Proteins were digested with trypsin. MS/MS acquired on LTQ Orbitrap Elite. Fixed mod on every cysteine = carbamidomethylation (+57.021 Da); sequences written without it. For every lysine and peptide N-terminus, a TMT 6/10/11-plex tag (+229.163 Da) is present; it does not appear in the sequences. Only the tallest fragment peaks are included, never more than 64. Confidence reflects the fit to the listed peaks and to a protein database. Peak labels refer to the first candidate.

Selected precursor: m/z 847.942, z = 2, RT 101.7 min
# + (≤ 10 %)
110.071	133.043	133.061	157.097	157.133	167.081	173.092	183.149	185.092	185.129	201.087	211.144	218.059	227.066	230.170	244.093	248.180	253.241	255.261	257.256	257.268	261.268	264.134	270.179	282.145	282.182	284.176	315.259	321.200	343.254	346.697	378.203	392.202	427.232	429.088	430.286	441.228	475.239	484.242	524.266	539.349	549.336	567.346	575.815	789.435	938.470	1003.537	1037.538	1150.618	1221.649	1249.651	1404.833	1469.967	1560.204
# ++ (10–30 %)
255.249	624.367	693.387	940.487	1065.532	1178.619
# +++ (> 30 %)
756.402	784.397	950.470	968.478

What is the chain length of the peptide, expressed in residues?
14 residues long.

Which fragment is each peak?
  133.061 y1+ +N
  343.254 b1+ +I
  430.286 b2+ +S
  567.346 b3+ +H
  624.367 b4+ +G
  784.397 b5+ +C
  968.478 b7+ +PS
  1065.532 b8+ +P
  1178.619 b9+ +L
  1249.651 b10+ +A
  244.093 y2-H2O+
  549.336 b3-H2O+
  950.470 b7-H2O+
  524.266 b8-H2O++
  315.259 a1+
  539.349 a3+
  756.402 a5+
  940.487 a7+
  1037.538 a8+
  1150.618 a9+
  157.097 internal PS-CO
  157.133 internal LA-CO
  167.081 internal PS-H2O
  173.092 internal AE-CO
  183.149 internal PL-CO
  185.092 internal PS
  185.129 internal LA
  201.087 internal AE
  211.144 internal PL
  218.059 internal GC
  264.134 internal PSP-H2O
  282.145 internal PSP
  282.182 internal PLA
  110.071 imm(H)
  133.043 imm(C(cam))
  230.170 whole tag

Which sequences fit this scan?
1. ISHGCPSPLAIAEN (confidence 99%)

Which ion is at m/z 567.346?
For m/z 567.346, the assignment is b3+: the first 3 residues (ISH), charge 1+.